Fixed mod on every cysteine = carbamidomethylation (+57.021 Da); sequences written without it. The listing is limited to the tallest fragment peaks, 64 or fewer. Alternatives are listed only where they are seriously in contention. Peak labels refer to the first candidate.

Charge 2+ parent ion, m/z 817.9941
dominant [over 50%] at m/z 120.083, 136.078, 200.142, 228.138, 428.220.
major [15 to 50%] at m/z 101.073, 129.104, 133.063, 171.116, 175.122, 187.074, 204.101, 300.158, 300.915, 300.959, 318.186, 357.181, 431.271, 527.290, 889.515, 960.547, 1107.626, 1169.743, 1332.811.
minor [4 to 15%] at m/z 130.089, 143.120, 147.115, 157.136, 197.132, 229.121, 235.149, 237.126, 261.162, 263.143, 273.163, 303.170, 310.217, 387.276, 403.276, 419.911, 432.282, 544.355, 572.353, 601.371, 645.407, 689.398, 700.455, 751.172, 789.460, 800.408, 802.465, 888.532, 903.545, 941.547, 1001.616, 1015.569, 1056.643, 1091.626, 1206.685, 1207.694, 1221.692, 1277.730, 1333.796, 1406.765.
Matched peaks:
133.06	y1
204.10	y2
303.17	y3
903.55	y8
1091.63	y10
171.12	b2
318.19	b3
431.27	b4
544.36	b5
645.41	b6
1169.74	b11
1332.81	b12
187.07	y2-NH3
143.12	a2
403.28	a4
310.22	internal PVL
572.35	internal PVLYV
120.08	imm(F)
136.08	imm(Y)
Hits: {"GLFLLTSKPVLYVAN": "99%"}
Explained intensity: 39%
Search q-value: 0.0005
Precursor neutral mass: 1633.974 Da
Specificity: one end was not made by the enzyme
Residues the ladder does not order: G1-L2, K8-L11

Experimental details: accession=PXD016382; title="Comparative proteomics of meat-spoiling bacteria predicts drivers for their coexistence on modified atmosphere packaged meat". Recorded for this sample: material: bacterial cells; medium: meat simulation medium; time: exponential growth phase. For digestion, trypsin was used. How were the spectra acquired? On Q Exactive HF-X, using HCD.